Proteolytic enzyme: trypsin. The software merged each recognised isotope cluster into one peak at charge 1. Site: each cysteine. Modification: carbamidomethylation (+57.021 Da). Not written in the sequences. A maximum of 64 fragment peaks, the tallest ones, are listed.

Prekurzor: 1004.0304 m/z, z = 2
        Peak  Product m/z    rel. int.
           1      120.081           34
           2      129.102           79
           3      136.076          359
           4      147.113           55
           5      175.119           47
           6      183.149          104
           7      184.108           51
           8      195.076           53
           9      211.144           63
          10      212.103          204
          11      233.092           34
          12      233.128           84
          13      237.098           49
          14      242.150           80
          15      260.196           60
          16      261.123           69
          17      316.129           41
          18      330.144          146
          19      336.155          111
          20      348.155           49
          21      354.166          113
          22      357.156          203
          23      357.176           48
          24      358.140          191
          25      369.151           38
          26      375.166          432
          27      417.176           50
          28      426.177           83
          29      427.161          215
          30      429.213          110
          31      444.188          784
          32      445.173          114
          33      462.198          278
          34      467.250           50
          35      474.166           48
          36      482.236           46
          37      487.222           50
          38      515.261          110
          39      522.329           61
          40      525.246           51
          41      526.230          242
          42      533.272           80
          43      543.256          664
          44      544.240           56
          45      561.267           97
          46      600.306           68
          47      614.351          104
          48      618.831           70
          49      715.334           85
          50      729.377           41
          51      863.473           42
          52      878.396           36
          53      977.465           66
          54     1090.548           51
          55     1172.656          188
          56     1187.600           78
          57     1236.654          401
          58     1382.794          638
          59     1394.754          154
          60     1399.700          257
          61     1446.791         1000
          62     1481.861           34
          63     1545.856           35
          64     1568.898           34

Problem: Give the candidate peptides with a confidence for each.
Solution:
#1 NPYSVPIPIM[Oxidation]EIDYVLK (confidence 99%)

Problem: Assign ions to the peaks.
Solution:
m/z 129.102: y1-H2O+
m/z 136.076: Y immonium
m/z 147.113: y1+
m/z 183.149: internal PI-CO
m/z 184.108: a2+
m/z 195.076: b2-NH3+
m/z 211.144: internal PI
m/z 212.103: b2+
m/z 233.128: internal PY-CO
m/z 260.196: y2+
m/z 261.123: internal PY
m/z 330.144: internal PYS-H2O
m/z 348.155: internal PYS
m/z 357.156: b3-H2O+
m/z 358.140: b3-NH3+
m/z 375.166: b3+
m/z 444.188: b4-H2O+
m/z 445.173: b4-NH3+
m/z 462.198: b4+
m/z 487.222: internal PIM[Oxidation]E
m/z 522.329: y4+
m/z 533.272: a5+
m/z 543.256: b5-H2O+
m/z 544.240: b5-NH3+
m/z 561.267: b5+
m/z 600.306: internal PIM[Oxidation]EI
m/z 618.831: y10++
m/z 715.334: internal PIM[Oxidation]EID
m/z 1172.656: y10-CH4SO+
m/z 1236.654: y10+
m/z 1382.794: y12-CH4SO+
m/z 1446.791: y12+
m/z 1481.861: y13-CH4SO+
m/z 1545.856: y13+
m/z 1568.898: y14-CH4SO+